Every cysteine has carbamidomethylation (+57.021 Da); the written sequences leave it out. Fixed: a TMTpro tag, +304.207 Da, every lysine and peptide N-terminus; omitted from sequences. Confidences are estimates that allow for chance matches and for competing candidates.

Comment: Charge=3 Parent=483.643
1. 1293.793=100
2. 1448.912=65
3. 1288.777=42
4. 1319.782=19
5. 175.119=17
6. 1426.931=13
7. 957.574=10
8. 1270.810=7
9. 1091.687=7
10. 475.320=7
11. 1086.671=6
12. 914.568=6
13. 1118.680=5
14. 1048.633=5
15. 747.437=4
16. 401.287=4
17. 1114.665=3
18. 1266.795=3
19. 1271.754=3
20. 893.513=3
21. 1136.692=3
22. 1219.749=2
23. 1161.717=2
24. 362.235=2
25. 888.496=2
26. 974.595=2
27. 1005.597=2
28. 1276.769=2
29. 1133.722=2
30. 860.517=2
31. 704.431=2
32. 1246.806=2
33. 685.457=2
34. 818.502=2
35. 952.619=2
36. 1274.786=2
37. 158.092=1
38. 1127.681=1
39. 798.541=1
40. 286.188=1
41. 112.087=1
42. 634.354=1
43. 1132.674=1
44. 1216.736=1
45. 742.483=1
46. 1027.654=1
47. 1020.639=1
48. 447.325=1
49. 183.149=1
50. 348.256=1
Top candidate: GLPILVELLR with a sodium ion in place of a proton (+21.982 Da); the site is not settled
Confidence: 90%
Could also be: none
Measured neutral mass: 1447.907 Da
Identified fragments: 1448.912 (p), 175.119 (y1), 957.574 (y8-NH3), 475.320 (b2), 1048.633 (b7), 747.437 (y6-NH3), 401.287 (y3), 1161.717 (b8), 362.235 (b1), 974.595 (y8), 1133.722 (a8), 860.517 (y7-NH3), 685.457 (b4), 158.092 (y1-NH3), 798.541 (b5), 112.087 (immonium R-NH3), 634.354 (y5-NH3), 1020.639 (a7), 447.325 (a2)

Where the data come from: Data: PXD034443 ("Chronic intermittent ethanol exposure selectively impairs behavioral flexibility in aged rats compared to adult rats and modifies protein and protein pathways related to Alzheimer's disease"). The sample is from Rattus norvegicus. Experimental condition: material: hippocampus; time: young adult (8 weeks old at start); tmt mix: ethanol gavage and water gavage rats; fraction: 24. Protein cleavage by trypsin. Acquired on Q Exactive HF.